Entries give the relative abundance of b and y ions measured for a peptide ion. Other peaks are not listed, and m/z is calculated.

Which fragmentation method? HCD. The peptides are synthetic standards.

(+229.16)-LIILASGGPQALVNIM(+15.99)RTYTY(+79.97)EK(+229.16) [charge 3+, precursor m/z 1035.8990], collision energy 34
1382.221 | 8% y22^2; 1363.851 | 4% b12; 1325.679 | 11% y21^2; 1269.137 | 11% y20^2;
1250.767 | 4% b11; 1212.595 | 14% y19^2; 1177.077 | 11% y18^2; 1133.561 | 11% y17^2;
1113.507 | 6% y6; 1105.050 | 7% y16^2; 1076.539 | 6% y15^2; 1012.459 | 13% y5;
997.095 | 4% b17^2; 963.984 | 3% y13^2; 954.619 | 20% b8; 928.465 | 5% y12^2;
897.597 | 12% b7; 871.923 | 5% y11^2; 849.396 | 12% y4; 840.576 | 23% b6;
822.389 | 8% y10^2; 765.367 | 6% y9^2; 753.544 | 54% b5; 748.348 | 7% y3;
708.825 | 3% y8^2; 682.506 | 70% b4; 635.308 | 13% y7^2; 569.422 | 93% b3;
505.318 | 8% y2; 456.338 | 100% b2; 376.276 | 44% y1; 343.254 | 93% b1

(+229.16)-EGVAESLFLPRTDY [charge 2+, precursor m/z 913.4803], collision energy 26
1467.748 | 3% y13; 1311.658 | 4% y11; 1240.621 | 1% y10; 1175.651 | 13% b9;
1111.578 | 6% y9; 1062.567 | 8% b8; 1024.546 | 2% y8; 915.498 | 6% b7;
911.462 | 5% y7; 822.943 | 100% b13^2; 802.414 | 5% b6; 765.430 | 6% b12^2;
764.394 | 5% y6; 715.382 | 16% b5; 714.906 | 10% b11^2; 651.310 | 15% y5;
586.340 | 6% b4; 515.303 | 12% b3; 416.234 | 4% b2; 359.213 | 12% b1

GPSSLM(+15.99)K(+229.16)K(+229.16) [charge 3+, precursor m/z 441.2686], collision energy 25
584.362 | 42% y6^2; 540.846 | 25% y5^2; 497.330 | 15% y4^2; 473.765 | 2% b7^2;
442.230 | 100% b5; 440.788 | 23% y3^2; 376.276 | 16% y1; 367.270 | 10% y2^2;
242.114 | 5% b3; 155.081 | 8% b2

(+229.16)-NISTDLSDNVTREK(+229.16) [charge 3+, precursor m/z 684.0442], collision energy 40
1593.828 | 7% y12; 1506.796 | 4% y11; 1405.748 | 6% y10; 1389.706 | 2% b11;
1290.721 | 9% y9; 1288.658 | 3% b10; 1189.590 | 15% b9; 1177.637 | 13% y8;
1090.605 | 6% y7; 1075.547 | 34% b8; 975.578 | 15% y6; 960.520 | 9% b7;
873.488 | 17% b6; 861.536 | 2% y5; 853.960 | 14% y13^2; 837.928 | 3% b13^2;
797.418 | 19% y12^2; 773.407 | 5% b12^2; 762.467 | 7% y4; 760.404 | 100% b5;
753.902 | 7% y11^2; 661.419 | 3% y3; 645.864 | 49% y9^2; 645.377 | 15% b4;
589.322 | 6% y8^2; 545.806 | 6% y7^2; 544.329 | 23% b3; 505.318 | 33% y2;
488.293 | 95% y6^2; 457.297 | 37% b2; 431.271 | 5% y5^2; 381.737 | 5% y4^2;
376.276 | 38% y1; 344.213 | 77% b1; 331.213 | 3% y3^2

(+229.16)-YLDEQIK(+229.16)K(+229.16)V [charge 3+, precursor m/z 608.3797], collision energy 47
991.530 | 15% b6; 945.686 | 2% y4; 878.446 | 42% b5; 832.602 | 8% y3;
750.387 | 36% b4; 715.953 | 5% y8^2; 674.897 | 3% b7^2; 659.411 | 4% y7^2;
621.345 | 91% b3; 601.897 | 10% y6^2; 537.376 | 4% y5^2; 506.318 | 31% b2;
475.344 | 43% y2; 473.347 | 5% y4^2; 416.805 | 5% y3^2; 393.234 | 100% b1

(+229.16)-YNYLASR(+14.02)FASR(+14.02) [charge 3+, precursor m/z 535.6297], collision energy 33
941.493 | 13% b6; 854.461 | 22% b5; 783.424 | 23% b4; 708.877 | 29% b10^2;
670.340 | 100% b3; 665.361 | 9% b9^2; 606.828 | 27% y10^2; 556.309 | 13% b7^2;
549.806 | 11% y9^2; 507.276 | 68% b2; 494.272 | 77% y4; 468.275 | 8% y8^2;
393.234 | 18% b1; 347.204 | 23% y3; 189.135 | 78% y1

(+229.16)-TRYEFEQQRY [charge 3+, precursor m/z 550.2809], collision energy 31
1162.516 | 17% y8; 999.453 | 19% y7; 870.410 | 78% y6; 723.342 | 73% y5;
659.812 | 7% y9^2; 656.330 | 66% b8^2; 594.299 | 80% y4; 592.301 | 89% b7^2;
528.272 | 100% b6^2; 466.241 | 26% y3; 463.750 | 23% b5^2; 390.216 | 66% b4^2;
338.182 | 13% y2; 325.695 | 7% b3^2; 244.163 | 33% b2^2; 182.081 | 25% y1

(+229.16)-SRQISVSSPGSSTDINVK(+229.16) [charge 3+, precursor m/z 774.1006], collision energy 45
1618.823 | 2% b14; 1228.685 | 2% b10; 1149.631 | 2% y9; 1092.610 | 2% y8;
1074.610 | 9% b8; 1005.578 | 3% y7; 987.578 | 8% b7; 918.546 | 4% y6;
900.546 | 8% b6; 817.498 | 8% y5; 809.915 | 5% b14^2; 801.478 | 13% b5;
714.446 | 5% b4; 702.471 | 19% y4; 701.878 | 1% b12^2; 658.362 | 3% b11^2;
614.846 | 13% b10^2; 601.362 | 9% b3; 589.387 | 47% y3; 586.335 | 6% b9^2;
537.809 | 10% b8^2; 494.293 | 17% b7^2; 475.344 | 41% y2; 473.303 | 23% b2;
450.777 | 10% b6^2; 401.243 | 25% b5^2; 376.276 | 100% y1; 357.727 | 4% b4^2;
317.202 | 9% b1; 301.185 | 8% b3^2; 237.155 | 10% b2^2

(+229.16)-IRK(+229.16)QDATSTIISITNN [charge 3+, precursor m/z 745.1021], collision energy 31
994.101 | 29% b14^2; 943.577 | 14% b13^2; 887.035 | 100% b12^2; 843.519 | 100% b11^2;
786.977 | 100% b10^2; 730.435 | 57% b9^2; 550.353 | 29% b5^2; 348.151 | 14% y3;
247.104 | 29% y2; 133.061 | 14% y1

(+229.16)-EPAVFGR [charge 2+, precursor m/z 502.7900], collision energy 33
830.461 | 12% b6; 773.440 | 17% b5; 646.367 | 100% y6; 626.371 | 57% b4;
549.314 | 4% y5; 527.303 | 33% b3; 478.277 | 4% y4; 456.266 | 3% b2;
379.209 | 6% y3; 359.213 | 85% b1; 323.687 | 3% y6^2; 232.140 | 6% y2;
175.119 | 32% y1

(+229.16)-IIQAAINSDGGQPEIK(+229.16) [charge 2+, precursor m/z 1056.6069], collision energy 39
1397.759 | 13% b12; 1273.659 | 11% y10; 1269.700 | 6% b11; 1159.616 | 9% y9;
1155.657 | 16% b9; 957.557 | 30% y7; 953.598 | 9% b7; 900.535 | 6% y6;
839.555 | 22% b6; 726.471 | 60% b5; 715.455 | 100% y4; 655.434 | 44% b4;
584.397 | 53% b3; 489.360 | 38% y2; 456.338 | 46% b2; 376.276 | 49% y1;
343.254 | 60% b1